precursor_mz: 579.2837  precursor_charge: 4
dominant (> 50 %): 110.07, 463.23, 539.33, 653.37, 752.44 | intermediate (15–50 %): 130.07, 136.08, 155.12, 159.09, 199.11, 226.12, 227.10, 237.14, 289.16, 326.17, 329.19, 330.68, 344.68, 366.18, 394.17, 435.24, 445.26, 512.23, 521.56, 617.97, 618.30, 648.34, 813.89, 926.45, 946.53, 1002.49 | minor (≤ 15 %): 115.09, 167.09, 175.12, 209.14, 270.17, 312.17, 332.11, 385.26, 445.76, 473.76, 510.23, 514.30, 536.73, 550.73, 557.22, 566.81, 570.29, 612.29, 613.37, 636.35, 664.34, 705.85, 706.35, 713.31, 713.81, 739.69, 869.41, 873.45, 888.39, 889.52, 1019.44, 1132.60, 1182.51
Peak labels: {"110.07": "imm. H", "136.08": "imm. Y", "159.09": "imm. W", "175.12": "y1", "199.11": "a2", "209.14": "internal-VH-28", "226.12": "internal-PQ", "227.10": "b2", "237.14": "internal-VH", "270.17": "y5^2", "312.17": "y3-17", "326.17": "b3", "329.19": "y3", "332.11": "internal-SED", "344.68": "b6^2", "366.18": "internal-EVH", "435.24": "a4", "463.23": "b4", "473.76": "y9^2", "510.23": "b9^2", "521.56": "b13^3", "539.33": "y5", "557.22": "internal-PQSED", "566.81": "y10^2", "617.97": "y16^3", "618.30": "y16^3 iso1", "636.35": "y6-17", "648.34": "y11^2", "653.37": "y6", "705.85": "y12^2", "706.35": "y12^2 iso1", "713.31": "b12^2", "713.81": "b12^2 iso1", "739.69": "y19^3", "752.44": "y7", "813.89": "y14^2", "869.41": "y15-17^2", "888.39": "b15^2", "926.45": "y16^2", "946.53": "y9", "1019.44": "b9", "1132.60": "y10", "1182.51": "b10"}
Peptide: PEVHPQSEDYWGHVNPIGPR
Est. probability: 99%
Other candidates: nothing close
Calculated mass: 2313.0927 Da; Precursor mass error: +5.6 ppm; Explained intensity: 75%; Bonds covered: 15 of 19; Protein: UDP-glucuronic acid decarboxylase 1 (UXS1, Q8NBZ7); Location: 209-228; Stretches of unproven order: P5-Q6, S7-E8, P16-I17, G18-P19

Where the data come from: Sample origin: Homo sapiens. Fragmentation type: HCD.